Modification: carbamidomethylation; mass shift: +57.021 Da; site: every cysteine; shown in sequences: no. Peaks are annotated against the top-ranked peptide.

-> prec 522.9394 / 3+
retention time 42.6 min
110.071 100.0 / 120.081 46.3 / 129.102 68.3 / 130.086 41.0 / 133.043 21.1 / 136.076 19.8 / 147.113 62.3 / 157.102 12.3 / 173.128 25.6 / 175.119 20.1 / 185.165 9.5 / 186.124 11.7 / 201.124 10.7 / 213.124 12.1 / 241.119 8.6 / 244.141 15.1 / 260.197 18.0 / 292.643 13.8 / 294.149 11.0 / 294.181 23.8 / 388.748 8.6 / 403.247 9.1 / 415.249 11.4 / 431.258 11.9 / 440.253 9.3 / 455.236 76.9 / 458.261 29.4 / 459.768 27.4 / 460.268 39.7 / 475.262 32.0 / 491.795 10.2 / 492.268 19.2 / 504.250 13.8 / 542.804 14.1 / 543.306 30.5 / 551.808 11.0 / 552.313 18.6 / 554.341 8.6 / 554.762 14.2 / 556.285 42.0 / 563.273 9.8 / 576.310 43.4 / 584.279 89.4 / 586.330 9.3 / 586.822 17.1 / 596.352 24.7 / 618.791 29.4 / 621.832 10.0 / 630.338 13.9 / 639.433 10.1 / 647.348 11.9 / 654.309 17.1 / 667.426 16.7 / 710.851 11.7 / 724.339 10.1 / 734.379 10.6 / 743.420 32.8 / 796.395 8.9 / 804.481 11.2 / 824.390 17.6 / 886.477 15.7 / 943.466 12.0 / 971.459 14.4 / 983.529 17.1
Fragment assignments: 147.113 y1+ +K, 260.197 y2+ +L, 596.352 y5+ +HQA, 743.420 y6+ +F, 886.477 y7+ +E[Methyl], 983.529 y8+ +P, 492.268 y8++, 244.141 b2+ +RS, 455.236 b4+ +PN, 584.279 b5+ +E, 292.643 b5++, 824.390 b7+ +PE[Methyl], 971.459 b8+ +F, 554.762 b9++ +H, 618.791 b10++ +Q, 654.309 b11++ +A, 710.851 b12++ +L, 129.102 y1-H2O+, 130.086 y1-NH3+, 556.285 a5+, 796.395 a7+, 943.466 a8+, 213.124 int PE[Methyl]-CO, 241.119 int PE[Methyl], 724.339 int PE[Methyl]FHQA, 110.071 immonium H, 120.081 immonium F
Best match: RSPNEPE[Methyl]FHQALK
How sure: good
Other contenders: none close
Elemental formula: C69H107N21O21 | Error: +0.8 ppm | Bond coverage: 10 of 12 | From protein: Glutamate dehydrogenase (GQ588_12140, A0A857DL77) | Residues whose order the peaks leave open: R1-S2, P3-N4

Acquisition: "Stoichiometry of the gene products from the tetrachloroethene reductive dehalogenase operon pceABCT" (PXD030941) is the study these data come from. The sample comes from Dehalobacter restrictus. Proteins were cut into peptides with trypsin. MS/MS on Orbitrap Exploris 480, fragmentation by HCD.